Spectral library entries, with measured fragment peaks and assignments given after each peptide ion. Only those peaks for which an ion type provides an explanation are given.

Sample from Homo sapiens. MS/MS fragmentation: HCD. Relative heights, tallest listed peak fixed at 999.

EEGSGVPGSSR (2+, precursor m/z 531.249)
117.066	15	int GS-CO
145.061	34	int GS
175.120	42	y1
231.099	48	a2
241.083	129	b2-H2O
242.115	15	int PGS
259.095	11	b2
298.104	58	b3-H2O
301.152	13	int GSGV
385.138	41	b4-H2O
406.207	40	y4
442.159	61	b5-H2O
485.248	46	y5-H2O
486.239	44	y5-NH3
503.260	999	y5
541.226	10	b6-H2O
602.329	17	y6
659.351	86	y7
746.387	17	y8
785.398	11	y9-H2O
803.406	102	y9
Match confidence: confident, 99%

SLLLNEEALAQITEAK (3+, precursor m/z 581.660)
129.103	773	y1-H2O
130.086	104	y1-NH3
147.113	292	y1
173.129	999	a2
183.113	98	b2-H2O
200.139	87	y2-H2O
201.124	543	b2
218.150	302	y2
314.208	218	b3
329.183	109	y3-H2O
347.193	108	y3
448.240	451	y4
561.322	595	y5
672.359	355	y6-NH3
689.384	587	y6
760.422	769	y7
870.460	174	b8
873.510	186	y8
944.543	94	y9
Match confidence: fairly confident, 90%

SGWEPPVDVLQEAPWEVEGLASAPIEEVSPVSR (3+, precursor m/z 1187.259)
159.092	150	Imm-W
175.119	40	y1
183.148	25	int PI-CO
211.144	19	int PI
256.145	24	int PW-CO
262.151	32	y2
284.141	25	int PW
294.183	23	int PPV
312.154	35	int PVD
316.128	29	int WE
331.140	102	b3
409.209	108	int PPVD
413.180	100	int WEP
442.174	21	b4-H2O
458.273	365	y4
460.182	196	b4
508.281	28	y9^2
512.251	44	int PWEV
545.303	443	y5
644.373	35	y6
753.357	140	b7
773.414	104	y7
902.458	83	y8
967.455	86	b9
1080.545	49	b10
1112.596	999	y10
1183.638	201	y11
1270.650	215	y12
1337.631	97	b12
1341.708	146	y13
1408.674	115	b13
Match confidence: confident, 99%

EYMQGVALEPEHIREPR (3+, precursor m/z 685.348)
110.072	52	Imm-H
136.077	67	Imm-Y
175.120	50	y1
260.108	123	int MQ
265.120	364	a2
272.174	481	y2
275.105	56	b2-H2O
285.157	27	int QGV
293.115	289	b2
317.130	43	int MQG
404.235	53	y6^2
406.146	124	b3-H2O
423.173	29	int YMQ
424.160	28	b3
508.766	38	y8-NH3^2
517.284	301	y8^2
534.205	45	b4-H2O
581.806	130	y9^2
591.228	143	b5-H2O
638.348	210	y10^2
673.867	730	y11^2
723.402	208	y12^2
743.405	49	y13-NH3^2
751.912	999	y13^2
762.399	46	int PEHIRE
806.936	54	y14-H2O^2
807.433	276	y14-NH3^2
815.943	383	y14^2
881.464	276	y15^2
1016.536	61	y8-NH3
1033.567	41	y8
Match confidence: confident, 99%